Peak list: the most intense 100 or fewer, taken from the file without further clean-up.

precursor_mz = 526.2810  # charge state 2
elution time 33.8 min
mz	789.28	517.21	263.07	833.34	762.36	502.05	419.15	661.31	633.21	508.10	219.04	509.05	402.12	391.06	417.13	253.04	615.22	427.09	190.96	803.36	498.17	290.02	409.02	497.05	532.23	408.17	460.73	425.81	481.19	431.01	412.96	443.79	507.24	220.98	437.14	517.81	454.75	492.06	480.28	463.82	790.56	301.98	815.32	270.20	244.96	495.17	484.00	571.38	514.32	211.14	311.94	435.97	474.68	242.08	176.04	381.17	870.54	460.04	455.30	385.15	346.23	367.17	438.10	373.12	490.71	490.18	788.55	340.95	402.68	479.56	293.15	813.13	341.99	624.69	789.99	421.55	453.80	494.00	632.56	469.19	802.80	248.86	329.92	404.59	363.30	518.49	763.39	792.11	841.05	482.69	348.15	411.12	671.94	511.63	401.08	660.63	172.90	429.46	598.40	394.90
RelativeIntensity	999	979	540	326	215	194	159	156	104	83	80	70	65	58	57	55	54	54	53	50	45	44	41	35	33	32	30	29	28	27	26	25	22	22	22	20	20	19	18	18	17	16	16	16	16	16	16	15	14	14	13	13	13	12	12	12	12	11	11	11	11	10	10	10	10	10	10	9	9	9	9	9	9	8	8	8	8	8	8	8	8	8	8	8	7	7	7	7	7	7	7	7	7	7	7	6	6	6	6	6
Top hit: AFATELRPF [secure]
Elemental formula: C50H74N12O13
Precursor error: -2.3 ppm
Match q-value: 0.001
Source protein: NADP-specific glutamate dehydrogenase A1 (gdhA1, Q9HRM7)
Protein's organism: Halobacterium salinarum
Observed mass: 1050.547 Da
Residues the ladder does not order: A1-F2, P8-F9
Assigned peaks: {"263.07": "y2", "419.15": "y3", "532.23": "y4", "661.31": "y5", "762.36": "y6", "833.34": "y7", "417.13": "y7(2+)", "219.04": "b2", "290.02": "b3", "391.06": "b4", "633.21": "b6", "789.28": "b7", "402.12": "y3-NH3", "502.05": "b5-H2O", "615.22": "b6-H2O", "190.96": "a2", "517.21": "precursor-H2O(2+)", "763.39": "y6 M+1"}

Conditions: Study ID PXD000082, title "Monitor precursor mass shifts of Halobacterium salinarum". Species in the dataset: Halobacterium salinarum and Homo sapiens. Sample details: strain: NRC-1; material: gas vesicle-depleted cell lysate; medium: complex Halobacterium medium with trace metals (CM+). Proteins were proteolysed with trypsin. Mass spectrometer: LTQ Orbitrap. Fragmentation method: CID. Fragment tolerance: 0.5 m/z.